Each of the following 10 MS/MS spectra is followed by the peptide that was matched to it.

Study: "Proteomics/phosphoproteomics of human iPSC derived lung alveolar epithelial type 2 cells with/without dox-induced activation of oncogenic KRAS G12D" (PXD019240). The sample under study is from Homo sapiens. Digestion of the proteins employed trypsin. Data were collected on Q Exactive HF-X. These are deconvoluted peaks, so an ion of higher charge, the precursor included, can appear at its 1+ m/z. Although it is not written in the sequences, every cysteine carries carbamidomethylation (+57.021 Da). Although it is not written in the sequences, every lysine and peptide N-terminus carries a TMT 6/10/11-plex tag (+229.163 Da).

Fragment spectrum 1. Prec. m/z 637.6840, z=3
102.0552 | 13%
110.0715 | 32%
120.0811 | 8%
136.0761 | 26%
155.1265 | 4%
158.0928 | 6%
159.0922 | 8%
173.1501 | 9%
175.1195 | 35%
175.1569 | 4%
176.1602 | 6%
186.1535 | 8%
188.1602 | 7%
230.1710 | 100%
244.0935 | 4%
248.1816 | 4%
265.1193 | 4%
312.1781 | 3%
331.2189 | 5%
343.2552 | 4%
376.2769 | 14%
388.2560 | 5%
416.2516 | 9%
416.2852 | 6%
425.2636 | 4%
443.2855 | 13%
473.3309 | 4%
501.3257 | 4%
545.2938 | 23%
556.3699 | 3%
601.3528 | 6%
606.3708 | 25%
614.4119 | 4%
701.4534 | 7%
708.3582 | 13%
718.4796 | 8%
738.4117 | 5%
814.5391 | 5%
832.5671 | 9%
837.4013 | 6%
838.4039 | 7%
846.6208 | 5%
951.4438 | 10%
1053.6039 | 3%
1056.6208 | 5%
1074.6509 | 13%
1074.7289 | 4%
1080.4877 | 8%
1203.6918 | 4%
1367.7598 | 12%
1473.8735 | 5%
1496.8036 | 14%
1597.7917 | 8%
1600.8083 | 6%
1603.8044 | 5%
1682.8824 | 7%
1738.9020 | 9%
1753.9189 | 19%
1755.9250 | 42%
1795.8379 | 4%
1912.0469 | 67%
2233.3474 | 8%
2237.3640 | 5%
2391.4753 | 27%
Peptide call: WEYENELSKVR (confidence 0.99)
Calculated monoisotopic mass: 1910.0304 Da | Matched intensity: 40% | From protein: Desmoplakin (DSP, P15924) | Organism: Homo sapiens
Fragment matches:
175.12 → y1
718.48 → y4
416.29 → y5(2+)
1074.65 → y7
1203.69 → y8
416.25 → b1
545.29 → b2
708.36 → b3
837.40 → b4
951.44 → b5
1080.49 → b6
158.09 → y1-NH3
701.45 → y4-NH3
814.54 → y5-NH3
388.26 → a1
102.06 → imm E
136.08 → imm Y
159.09 → imm W
230.17 → cleaved tag

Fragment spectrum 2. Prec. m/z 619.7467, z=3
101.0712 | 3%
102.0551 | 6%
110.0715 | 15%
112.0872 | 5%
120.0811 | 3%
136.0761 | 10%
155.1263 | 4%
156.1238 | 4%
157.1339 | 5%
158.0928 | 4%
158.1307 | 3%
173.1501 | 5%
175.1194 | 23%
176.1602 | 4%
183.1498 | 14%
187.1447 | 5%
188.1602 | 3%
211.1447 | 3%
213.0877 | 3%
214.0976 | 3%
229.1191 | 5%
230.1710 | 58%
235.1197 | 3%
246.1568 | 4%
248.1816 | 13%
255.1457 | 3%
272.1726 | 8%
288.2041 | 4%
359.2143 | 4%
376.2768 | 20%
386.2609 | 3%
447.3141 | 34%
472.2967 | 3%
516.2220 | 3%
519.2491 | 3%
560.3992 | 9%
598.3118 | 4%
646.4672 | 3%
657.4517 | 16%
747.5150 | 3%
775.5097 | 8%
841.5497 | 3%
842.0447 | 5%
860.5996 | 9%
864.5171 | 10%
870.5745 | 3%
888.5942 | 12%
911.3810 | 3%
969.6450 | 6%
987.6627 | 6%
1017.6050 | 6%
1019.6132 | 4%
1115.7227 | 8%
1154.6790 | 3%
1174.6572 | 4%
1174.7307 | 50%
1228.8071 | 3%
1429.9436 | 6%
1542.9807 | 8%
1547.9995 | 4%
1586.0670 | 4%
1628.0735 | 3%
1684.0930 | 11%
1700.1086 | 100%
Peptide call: SKTIVQLKPR (confidence 0.99)
Calculated monoisotopic mass: 1856.2180 Da | Matched intensity: 28% | From protein: Microtubule-actin cross-linking factor 1, isoforms 1/2/3/4/5 (MACF1, Q9UPN3) | Organism: Homo sapiens
Fragment matches:
175.12 → y1
272.17 → y2
870.57 → y5
969.65 → y6
775.51 → b3
888.59 → b4
987.66 → b5
1115.72 → b6
1228.81 → b7
1586.07 → b8
158.09 → y1-NH3
255.15 → y2-NH3
646.47 → a2
747.52 → a3
860.60 → a4
101.07 → imm Q
112.09 → imm R-NH3
230.17 → cleaved tag

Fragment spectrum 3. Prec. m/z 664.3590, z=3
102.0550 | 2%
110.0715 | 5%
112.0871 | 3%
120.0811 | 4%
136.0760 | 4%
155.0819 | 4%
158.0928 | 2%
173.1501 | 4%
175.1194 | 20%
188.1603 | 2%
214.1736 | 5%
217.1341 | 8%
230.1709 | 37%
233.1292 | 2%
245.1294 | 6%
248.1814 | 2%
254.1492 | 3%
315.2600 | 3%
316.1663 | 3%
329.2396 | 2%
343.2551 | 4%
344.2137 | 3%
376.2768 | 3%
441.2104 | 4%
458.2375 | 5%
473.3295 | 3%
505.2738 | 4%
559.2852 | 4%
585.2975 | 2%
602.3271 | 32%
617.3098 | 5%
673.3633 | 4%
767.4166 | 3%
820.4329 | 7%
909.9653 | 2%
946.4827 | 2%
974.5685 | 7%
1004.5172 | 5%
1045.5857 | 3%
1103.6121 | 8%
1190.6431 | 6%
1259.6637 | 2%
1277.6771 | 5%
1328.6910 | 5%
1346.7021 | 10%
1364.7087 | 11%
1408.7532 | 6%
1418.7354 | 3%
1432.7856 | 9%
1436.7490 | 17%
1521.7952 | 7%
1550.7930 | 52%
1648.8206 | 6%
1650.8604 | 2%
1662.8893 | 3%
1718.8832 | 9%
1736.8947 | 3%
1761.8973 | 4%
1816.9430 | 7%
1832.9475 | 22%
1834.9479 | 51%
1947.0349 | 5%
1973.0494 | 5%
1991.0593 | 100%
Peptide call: INSSWEKETPGER (confidence 0.90)
Calculated monoisotopic mass: 1990.0525 Da | Matched intensity: 37% | From protein: CASP8-associated protein 2 (CASP8AP2, Q9UKL3) | Organism: Homo sapiens
Fragment matches:
175.12 → y1
458.24 → y4
559.29 → y5
1045.59 → y7
1648.82 → y12
343.26 → b1
946.48 → b6
1432.79 → b8
767.42 → b9(2+)
1816.94 → b12
158.09 → y1-NH3
441.21 → y4-NH3
315.26 → a1
1991.06 → precursor
102.06 → imm E
112.09 → imm R-NH3
230.17 → cleaved tag

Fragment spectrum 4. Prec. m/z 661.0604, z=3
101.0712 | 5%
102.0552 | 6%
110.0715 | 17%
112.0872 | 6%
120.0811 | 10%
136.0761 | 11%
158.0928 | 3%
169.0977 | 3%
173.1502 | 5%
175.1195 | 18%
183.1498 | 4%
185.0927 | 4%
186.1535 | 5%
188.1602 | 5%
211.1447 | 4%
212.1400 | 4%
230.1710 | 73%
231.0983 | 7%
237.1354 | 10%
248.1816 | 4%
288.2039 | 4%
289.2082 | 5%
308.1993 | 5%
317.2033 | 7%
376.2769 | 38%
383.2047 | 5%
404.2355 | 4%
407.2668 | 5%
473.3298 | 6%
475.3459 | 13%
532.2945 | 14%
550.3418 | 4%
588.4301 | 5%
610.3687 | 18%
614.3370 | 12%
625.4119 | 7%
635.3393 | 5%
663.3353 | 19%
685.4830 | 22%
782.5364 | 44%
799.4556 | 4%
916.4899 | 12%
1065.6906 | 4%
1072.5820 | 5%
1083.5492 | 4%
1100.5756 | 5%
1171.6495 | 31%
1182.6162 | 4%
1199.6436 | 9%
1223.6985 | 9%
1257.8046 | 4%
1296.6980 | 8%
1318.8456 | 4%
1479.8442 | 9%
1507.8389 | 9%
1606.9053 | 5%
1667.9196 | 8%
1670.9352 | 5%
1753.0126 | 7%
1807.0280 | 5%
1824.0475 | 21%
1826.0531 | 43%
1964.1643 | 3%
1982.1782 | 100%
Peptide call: SSQMPRPSVPPLVK (confidence 0.99)
Calculated monoisotopic mass: 1980.1596 Da | Matched intensity: 46% | From protein: Nucleoporin NDC1 (NDC1, Q9BTX1) | Organism: Homo sapiens
Fragment matches:
376.28 → y1
475.35 → y2
588.43 → y3
685.48 → y4
782.54 → y5
1065.69 → y8
1318.85 → y10
317.20 → b1
404.24 → b2
532.29 → b3
663.34 → b4
916.49 → b6
1100.58 → b8
1199.64 → b9
1296.70 → b10
1083.55 → b8-NH3
1182.62 → b9-NH3
289.21 → a1
635.34 → a4
1072.58 → a8
1171.65 → a9
308.20 → internal PPL
407.27 → internal VPPL
101.07 → imm Q
112.09 → imm R-NH3
230.17 → cleaved tag

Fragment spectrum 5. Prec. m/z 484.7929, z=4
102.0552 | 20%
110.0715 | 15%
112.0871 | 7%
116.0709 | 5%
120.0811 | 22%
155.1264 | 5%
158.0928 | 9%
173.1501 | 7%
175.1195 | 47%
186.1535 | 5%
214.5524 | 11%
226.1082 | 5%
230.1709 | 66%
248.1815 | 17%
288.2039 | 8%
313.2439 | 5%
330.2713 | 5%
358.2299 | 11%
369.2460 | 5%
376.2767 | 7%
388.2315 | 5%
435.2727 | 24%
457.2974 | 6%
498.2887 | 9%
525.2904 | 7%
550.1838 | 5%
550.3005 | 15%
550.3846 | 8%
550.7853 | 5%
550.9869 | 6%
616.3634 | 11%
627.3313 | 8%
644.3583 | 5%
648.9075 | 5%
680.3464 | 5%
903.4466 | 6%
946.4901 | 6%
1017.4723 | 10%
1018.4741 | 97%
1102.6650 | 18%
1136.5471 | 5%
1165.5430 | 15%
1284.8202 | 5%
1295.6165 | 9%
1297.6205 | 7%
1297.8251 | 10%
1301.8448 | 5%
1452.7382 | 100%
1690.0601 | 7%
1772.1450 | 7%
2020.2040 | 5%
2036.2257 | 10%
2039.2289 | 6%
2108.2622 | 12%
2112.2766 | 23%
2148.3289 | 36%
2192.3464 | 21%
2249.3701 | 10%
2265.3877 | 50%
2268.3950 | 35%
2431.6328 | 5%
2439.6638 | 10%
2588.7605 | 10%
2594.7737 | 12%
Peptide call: QVSNSKLPVHVNR (confidence 0.90)
Calculated monoisotopic mass: 1935.1420 Da | Matched intensity: 20% | From protein: tRNA (carboxymethyluridine(34)-5-O)-methyltransferase ALKBH8 (ALKBH8, Q96BT7) | Organism: Homo sapiens
Fragment matches:
175.12 → y1
388.23 → y3
525.29 → y4
358.23 → b1
457.30 → b2
1102.67 → b6
158.09 → y1-NH3
110.07 → imm H
112.09 → imm R-NH3
230.17 → cleaved tag

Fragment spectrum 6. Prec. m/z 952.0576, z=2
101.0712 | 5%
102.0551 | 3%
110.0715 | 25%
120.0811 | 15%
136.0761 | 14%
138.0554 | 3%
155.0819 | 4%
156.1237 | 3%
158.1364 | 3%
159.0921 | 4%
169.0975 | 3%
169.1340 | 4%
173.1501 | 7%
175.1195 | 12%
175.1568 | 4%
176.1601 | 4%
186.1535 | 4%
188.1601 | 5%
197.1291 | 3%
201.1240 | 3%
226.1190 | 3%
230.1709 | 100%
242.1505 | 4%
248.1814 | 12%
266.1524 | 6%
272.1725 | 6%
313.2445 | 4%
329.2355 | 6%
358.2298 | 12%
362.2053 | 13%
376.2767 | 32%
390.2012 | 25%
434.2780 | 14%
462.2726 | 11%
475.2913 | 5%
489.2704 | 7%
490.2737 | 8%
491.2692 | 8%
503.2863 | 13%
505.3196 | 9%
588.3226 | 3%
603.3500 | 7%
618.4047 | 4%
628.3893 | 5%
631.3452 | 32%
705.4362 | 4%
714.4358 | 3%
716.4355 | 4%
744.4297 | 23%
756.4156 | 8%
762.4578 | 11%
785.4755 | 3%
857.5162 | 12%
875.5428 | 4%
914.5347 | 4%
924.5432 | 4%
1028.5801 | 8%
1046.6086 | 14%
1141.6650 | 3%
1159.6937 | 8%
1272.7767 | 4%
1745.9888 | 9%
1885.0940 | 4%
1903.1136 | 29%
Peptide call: CLQLLGNLGSLEK (confidence 0.99)
Calculated monoisotopic mass: 1902.1014 Da | Matched intensity: 59% | From protein: Integrator complex subunit 4 (INTS4, Q96HW7) | Organism: Homo sapiens
Fragment matches:
376.28 → y1
505.32 → y2
618.40 → y3
705.44 → y4
762.46 → y5
875.54 → y6
1046.61 → y8
1159.69 → y9
1272.78 → y10
390.20 → b1
503.29 → b2
631.35 → b3
744.43 → b4
857.52 → b5
914.53 → b6
1028.58 → b7
1141.67 → b8
362.21 → a1
475.29 → a2
603.35 → a3
716.44 → a4
1903.11 → precursor
101.07 → imm Q
102.06 → imm E
230.17 → cleaved tag

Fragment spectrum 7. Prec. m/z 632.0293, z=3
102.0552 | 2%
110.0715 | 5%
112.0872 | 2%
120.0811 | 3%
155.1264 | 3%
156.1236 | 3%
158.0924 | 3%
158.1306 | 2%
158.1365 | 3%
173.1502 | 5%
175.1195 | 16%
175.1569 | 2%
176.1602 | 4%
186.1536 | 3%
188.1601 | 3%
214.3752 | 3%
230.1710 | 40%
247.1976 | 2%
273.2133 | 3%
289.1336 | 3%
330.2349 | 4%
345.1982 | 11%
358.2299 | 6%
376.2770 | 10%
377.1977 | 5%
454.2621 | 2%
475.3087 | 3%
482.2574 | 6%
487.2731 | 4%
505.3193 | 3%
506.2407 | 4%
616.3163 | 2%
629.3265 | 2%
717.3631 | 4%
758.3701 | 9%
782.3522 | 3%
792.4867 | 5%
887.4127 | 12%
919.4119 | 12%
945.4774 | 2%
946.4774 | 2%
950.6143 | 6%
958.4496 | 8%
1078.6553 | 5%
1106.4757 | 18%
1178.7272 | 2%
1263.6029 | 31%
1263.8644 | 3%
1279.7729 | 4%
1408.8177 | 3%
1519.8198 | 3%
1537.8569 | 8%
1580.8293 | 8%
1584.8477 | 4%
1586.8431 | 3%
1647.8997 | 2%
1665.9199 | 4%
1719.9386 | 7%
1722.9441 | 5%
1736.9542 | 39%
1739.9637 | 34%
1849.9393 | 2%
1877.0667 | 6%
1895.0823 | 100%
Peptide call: QEETVESKEK (confidence 0.90)
Calculated monoisotopic mass: 1893.0664 Da | Matched intensity: 17% | From protein: PHD finger protein 3 (PHF3, Q92576) | Organism: Homo sapiens
Fragment matches:
376.28 → y1
505.32 → y2
475.31 → y4(2+)
1078.66 → y5
358.23 → b1
487.27 → b2
616.32 → b3
717.36 → b4
945.48 → b6
1519.82 → y9-NH3
330.23 → a1
102.06 → imm E
230.17 → cleaved tag

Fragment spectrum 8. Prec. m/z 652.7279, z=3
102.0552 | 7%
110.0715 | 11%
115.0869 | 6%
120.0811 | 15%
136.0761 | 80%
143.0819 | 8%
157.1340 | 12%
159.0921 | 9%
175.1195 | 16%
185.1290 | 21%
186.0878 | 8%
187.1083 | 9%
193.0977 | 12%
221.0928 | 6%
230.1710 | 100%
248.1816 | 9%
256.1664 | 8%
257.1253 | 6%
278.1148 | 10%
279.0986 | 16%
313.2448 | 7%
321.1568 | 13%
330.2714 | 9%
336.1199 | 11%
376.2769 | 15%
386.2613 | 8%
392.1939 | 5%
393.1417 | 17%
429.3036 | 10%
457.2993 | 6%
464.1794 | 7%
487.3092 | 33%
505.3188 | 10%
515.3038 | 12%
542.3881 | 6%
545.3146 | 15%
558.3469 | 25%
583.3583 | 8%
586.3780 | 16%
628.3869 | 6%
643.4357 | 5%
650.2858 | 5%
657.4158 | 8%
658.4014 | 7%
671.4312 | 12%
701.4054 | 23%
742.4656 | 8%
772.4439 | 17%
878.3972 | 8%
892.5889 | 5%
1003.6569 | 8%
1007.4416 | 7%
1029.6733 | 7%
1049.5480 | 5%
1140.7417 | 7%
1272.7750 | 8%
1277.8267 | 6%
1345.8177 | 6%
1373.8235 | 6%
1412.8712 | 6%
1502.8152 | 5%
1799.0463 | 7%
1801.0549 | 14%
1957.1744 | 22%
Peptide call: LSDIWAKTPPITR (confidence 0.90)
Calculated monoisotopic mass: 1955.1610 Da | Matched intensity: 21% | From protein: 7-dehydrocholesterol reductase (DHCR7, Q9UBM7) | Organism: Homo sapiens
Fragment matches:
175.12 → y1
583.36 → y5
545.31 → b3
658.40 → b4
1272.78 → b7
1373.82 → b8
159.09 → imm W
230.17 → cleaved tag

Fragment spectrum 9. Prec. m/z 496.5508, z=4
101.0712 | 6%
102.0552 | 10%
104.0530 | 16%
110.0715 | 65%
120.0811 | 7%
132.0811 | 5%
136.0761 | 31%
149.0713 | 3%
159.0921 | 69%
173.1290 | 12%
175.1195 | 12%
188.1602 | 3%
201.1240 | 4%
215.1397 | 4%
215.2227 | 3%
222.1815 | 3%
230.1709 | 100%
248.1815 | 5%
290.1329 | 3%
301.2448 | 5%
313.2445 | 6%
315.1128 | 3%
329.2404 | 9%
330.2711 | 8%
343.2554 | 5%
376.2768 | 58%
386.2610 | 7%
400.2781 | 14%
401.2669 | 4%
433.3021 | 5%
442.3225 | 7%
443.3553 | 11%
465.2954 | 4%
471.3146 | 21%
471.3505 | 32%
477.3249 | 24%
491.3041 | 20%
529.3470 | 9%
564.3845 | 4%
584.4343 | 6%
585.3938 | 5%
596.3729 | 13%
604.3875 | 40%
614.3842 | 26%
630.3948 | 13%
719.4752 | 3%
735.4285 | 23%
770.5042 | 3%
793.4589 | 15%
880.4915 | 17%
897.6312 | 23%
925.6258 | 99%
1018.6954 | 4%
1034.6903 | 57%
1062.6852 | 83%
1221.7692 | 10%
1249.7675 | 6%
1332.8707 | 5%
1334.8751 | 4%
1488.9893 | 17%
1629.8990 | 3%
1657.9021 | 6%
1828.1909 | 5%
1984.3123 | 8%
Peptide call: VAAPKHWMLDK (confidence 0.99)
Calculated monoisotopic mass: 1982.1744 Da | Matched intensity: 63%
Fragment matches:
376.28 → y1
491.30 → y2
604.39 → y3
735.43 → y4
329.24 → b1
400.28 → b2
471.31 → b3
925.63 → b5
1062.69 → b6
301.24 → a1
897.63 → a5
1034.69 → a6
104.05 → imm M
110.07 → imm H
159.09 → imm W
230.17 → cleaved tag

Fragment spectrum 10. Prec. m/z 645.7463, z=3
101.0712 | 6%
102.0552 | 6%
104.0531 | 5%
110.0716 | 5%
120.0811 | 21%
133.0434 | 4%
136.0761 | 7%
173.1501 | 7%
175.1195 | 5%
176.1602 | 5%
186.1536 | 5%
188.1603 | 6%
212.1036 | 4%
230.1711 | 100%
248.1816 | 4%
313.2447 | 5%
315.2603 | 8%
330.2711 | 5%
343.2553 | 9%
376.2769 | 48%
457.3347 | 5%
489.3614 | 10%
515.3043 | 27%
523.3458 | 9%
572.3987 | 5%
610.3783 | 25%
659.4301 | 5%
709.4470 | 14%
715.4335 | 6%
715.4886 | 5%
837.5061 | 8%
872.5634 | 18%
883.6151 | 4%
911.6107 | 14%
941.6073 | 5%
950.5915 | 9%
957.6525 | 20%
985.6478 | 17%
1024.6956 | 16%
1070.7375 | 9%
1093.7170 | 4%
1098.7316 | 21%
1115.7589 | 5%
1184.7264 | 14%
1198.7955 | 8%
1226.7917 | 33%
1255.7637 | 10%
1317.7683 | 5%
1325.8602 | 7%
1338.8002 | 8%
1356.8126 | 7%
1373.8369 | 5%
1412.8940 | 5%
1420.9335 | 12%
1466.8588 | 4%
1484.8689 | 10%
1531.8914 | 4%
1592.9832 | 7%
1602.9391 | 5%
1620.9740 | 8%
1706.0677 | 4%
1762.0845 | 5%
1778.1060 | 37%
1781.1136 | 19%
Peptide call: LGDKILQVSFK (confidence 0.99)
Calculated monoisotopic mass: 1934.2173 Da | Matched intensity: 59% | From protein: ELAV-like protein 1 (ELAVL1, Q15717) | Organism: Homo sapiens
Fragment matches:
376.28 → y1
523.35 → y2
610.38 → y3
709.45 → y4
837.51 → y5
950.59 → y6
1420.93 → y8
1592.98 → y10
343.26 → b1
515.30 → b3
872.56 → b4
985.65 → b5
1098.73 → b6
1226.79 → b7
1325.86 → b8
1412.89 → b9
315.26 → a1
957.65 → a5
1070.74 → a6
1198.80 → a7
101.07 → imm Q
120.08 → imm F
230.17 → cleaved tag